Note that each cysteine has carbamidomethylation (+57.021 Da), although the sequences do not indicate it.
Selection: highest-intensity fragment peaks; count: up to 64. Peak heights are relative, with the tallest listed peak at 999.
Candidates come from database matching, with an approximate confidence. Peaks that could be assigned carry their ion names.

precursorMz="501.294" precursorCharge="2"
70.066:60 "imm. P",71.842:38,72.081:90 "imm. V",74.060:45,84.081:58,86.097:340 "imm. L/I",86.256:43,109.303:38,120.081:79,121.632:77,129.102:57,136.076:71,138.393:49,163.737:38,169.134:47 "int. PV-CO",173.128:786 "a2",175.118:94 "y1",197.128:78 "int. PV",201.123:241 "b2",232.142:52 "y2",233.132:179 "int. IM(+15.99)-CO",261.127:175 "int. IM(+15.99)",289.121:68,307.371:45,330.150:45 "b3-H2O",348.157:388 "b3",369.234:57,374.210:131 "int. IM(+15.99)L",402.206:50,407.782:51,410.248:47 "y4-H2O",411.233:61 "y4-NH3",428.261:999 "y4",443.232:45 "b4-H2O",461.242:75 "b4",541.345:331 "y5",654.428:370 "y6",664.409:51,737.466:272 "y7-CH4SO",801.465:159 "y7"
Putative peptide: SIM(+15.99)LLPVGR (0.99)
PTMs: oxidation on M3 | Theoretical neutral mass: 1000.5739 Da | Matched intensity: 85% | Bond coverage: 6 of 8 | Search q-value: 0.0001 | Protein: Peptidase M20 dimerisation domain-containing protein (ASPBRDRAFT_164186, A0A1L9U3D3) | Taxon: Aspergillus brasiliensis | Precursor neutral mass: 1000.573 Da | Residues the ladder does not order: S1-I2, P6-V7

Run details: Species sampled: Aspergillus brasiliensis CBS 101740. Sample conditions: strain: CBS 101740; material: conidia; treatment: untreated control; dose: 0 J/cm2. Proteolysis was carried out with trypsin. MS used: Q Exactive HF.